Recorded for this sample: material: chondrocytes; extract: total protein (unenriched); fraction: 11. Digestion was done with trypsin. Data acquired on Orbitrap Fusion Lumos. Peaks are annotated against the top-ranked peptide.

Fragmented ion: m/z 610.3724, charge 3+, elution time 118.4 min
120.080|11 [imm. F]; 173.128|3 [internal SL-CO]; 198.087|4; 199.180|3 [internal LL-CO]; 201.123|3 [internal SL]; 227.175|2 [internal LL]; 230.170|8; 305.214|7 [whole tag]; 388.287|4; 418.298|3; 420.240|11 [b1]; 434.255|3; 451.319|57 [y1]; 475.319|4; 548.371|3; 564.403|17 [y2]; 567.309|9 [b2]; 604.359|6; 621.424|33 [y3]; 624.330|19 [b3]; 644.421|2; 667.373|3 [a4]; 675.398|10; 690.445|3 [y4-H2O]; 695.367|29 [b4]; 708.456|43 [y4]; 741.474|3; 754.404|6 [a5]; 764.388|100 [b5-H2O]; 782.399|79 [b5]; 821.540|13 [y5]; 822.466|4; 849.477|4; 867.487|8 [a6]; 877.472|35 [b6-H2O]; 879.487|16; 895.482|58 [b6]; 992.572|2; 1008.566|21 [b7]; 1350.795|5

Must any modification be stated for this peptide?
Yes. To be listed: a TMTpro tag on the N-terminus and a TMTpro tag on K12.

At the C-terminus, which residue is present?
Lysine, written K.

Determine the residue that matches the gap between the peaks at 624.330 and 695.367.
Observed difference: 71.037. Matching residue: alanine (A). Residue mass: 71.037.

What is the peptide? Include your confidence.
(tmtpro)-DFGASLLLSGLK(tmtpro), 0.99

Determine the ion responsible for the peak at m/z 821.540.
That peak, m/z 821.540, is y5: the last 5 residues (LSGLK), charge 1+.